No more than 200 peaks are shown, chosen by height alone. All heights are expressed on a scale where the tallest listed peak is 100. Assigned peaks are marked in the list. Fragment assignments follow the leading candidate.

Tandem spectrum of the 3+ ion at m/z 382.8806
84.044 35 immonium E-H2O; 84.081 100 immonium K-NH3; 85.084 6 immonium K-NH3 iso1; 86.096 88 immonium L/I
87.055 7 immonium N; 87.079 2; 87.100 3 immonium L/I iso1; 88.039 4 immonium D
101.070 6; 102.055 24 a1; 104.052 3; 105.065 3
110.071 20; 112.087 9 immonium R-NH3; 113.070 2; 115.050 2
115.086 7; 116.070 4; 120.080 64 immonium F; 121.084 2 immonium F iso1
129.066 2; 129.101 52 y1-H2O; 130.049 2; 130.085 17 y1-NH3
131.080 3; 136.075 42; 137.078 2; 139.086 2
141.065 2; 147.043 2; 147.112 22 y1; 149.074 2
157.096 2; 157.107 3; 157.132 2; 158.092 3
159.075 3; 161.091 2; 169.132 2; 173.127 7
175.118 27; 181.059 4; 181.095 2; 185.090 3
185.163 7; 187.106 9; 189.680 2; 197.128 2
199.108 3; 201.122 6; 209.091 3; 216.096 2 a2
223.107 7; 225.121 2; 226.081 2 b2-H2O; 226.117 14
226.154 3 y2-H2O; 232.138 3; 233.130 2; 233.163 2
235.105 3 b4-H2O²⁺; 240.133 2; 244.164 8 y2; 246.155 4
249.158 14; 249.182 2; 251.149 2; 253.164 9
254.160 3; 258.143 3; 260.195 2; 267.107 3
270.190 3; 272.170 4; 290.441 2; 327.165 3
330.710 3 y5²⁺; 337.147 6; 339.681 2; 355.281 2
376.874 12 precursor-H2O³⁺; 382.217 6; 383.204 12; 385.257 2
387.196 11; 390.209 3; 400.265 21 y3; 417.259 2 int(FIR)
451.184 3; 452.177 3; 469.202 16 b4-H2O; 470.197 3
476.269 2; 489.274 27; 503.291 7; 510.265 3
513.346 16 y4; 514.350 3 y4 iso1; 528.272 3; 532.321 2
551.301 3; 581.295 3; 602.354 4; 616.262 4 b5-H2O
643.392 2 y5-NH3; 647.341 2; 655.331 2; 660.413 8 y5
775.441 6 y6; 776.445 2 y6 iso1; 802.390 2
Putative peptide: ENKDFIRPK (firm, 99%)
PTMs: none; Error: +0.6 ppm; Bonds covered: 6 of 8; Taxon: Mus musculus; Precursor neutral mass: 1145.620 Da; Stretches of unproven order: E1-K3

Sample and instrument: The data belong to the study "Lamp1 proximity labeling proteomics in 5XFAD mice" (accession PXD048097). This one is from Mus musculus. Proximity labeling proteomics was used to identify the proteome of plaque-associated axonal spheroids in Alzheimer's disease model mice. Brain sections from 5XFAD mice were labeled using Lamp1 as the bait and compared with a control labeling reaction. Experimental condition: treatment: proximity labeling with Lamp1 bait. Proteins were subjected to digestion with trypsin. Instrument and fragmentation method: Q Exactive, HCD.